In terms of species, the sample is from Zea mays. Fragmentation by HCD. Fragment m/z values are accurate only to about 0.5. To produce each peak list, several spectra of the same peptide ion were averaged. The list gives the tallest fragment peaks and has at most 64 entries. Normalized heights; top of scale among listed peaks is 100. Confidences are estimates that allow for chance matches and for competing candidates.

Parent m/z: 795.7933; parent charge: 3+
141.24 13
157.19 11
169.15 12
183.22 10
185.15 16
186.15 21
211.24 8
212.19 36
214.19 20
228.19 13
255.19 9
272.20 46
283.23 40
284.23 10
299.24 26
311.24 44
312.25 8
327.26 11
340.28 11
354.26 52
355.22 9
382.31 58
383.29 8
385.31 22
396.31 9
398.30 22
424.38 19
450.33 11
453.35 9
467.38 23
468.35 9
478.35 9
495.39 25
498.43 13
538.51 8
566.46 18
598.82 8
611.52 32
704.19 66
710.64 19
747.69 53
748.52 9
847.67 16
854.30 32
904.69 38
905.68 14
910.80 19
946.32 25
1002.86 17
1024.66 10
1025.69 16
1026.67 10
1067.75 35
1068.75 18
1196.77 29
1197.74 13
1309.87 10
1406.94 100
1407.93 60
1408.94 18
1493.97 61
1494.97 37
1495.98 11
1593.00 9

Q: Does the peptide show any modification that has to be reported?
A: No, none to report.

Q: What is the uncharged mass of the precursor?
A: It is 2384.358 Da, since (m/z − 1.00728) × 3 gives that value.

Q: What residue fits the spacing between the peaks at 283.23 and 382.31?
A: Peak-to-peak difference 99.08; matches valine (V), residue mass 99.07.

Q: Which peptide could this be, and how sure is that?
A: APNVIAINVSPIEYGHVLLIPR
Confidence: 99%
Other contenders: none found

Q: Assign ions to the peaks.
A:
141.24: a2
157.19: y1-H2O
169.15: b2
255.19: a3 or y2-NH3
272.20: y2
283.23: b3
340.28: b7++
354.26: a4
382.31: b4
383.29: b4 isotope
385.31: y3
424.38: y7++
467.38: a5
478.35: b5-NH3
495.39: b5
498.43: y4
566.46: b6
611.52: y5
704.19: y12++
710.64: y6
747.69: y13++
847.67: y7
854.30: y15++
904.69: y8
905.68: y8 isotope
910.80: y16++
946.32: y17++
1002.86: y18++
1067.75: y9
1068.75: y9 isotope
1196.77: y10
1197.74: y10 isotope
1309.87: y11
1406.94: y12
1407.93: y12 isotope
1493.97: y13
1494.97: y13 isotope
1593.00: y14

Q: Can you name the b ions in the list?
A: b2, b3, b4, b5, b6 and b7.

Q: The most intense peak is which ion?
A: m/z 1406.94 is identified as y12, representing the last 12 residues (PIEYGHVLLIPR), charge 1+.

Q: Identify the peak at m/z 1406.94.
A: Ion y12 is the peak at m/z 1406.94: the last 12 residues (PIEYGHVLLIPR), charge 1+.